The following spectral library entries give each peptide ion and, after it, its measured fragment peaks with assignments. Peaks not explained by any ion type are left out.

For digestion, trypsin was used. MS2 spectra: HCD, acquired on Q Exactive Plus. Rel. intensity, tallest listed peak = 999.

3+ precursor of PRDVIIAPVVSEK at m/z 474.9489
102.055 87 immonium E
129.102 514 y1-H2O
130.086 207 y1-NH3
141.102 65 int. AP-CO
147.112 315 y1
157.133 109 int. IA-CO
159.112 70 int. VS-CO
169.096 65 int. AP
169.133 264 int. PV-CO
185.128 71 int. IA
185.164 224 int. VI-CO
187.107 56 int. VS
197.127 267 int. PV
213.158 68 int. VI
258.143 69 y2-H2O
268.164 59 int. APV
276.153 61 y2
296.195 120 int. PVV
329.690 383 y6++
363.185 317 y3
369.186 141 b3
383.230 60 b7++
462.253 383 y4
468.254 376 b4
512.267 50 int. PVVSE
553.344 222 a5
561.321 195 y5
581.338 999 b5
658.374 636 y6
666.427 187 a6
694.421 407 b6
729.411 177 y7
765.459 174 b7
842.496 56 y8
Reliability: 99%

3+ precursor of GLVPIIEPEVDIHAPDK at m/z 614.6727
129.102 965 y1-H2O
130.086 438 y1-NH3
143.117 884 a2
147.112 625 y1
171.112 999 b2
270.180 235 b3
324.226 385 int. PII
340.688 127 y6++
359.191 494 y3
430.227 309 y4
441.195 149 int. PEVD
453.269 457 int. PIIE
524.945 139 y14+++
560.783 933 y10++
567.284 287 y5
616.296 247 y11-H2O++
679.367 147 int. PIIEPE
680.369 307 y6
691.335 182 int. PEVDIH
795.397 281 y7
894.464 286 y8
1120.558 962 y10
1231.592 118 y11-H2O
1249.597 174 y11
1362.684 224 y12
Reliability: 99%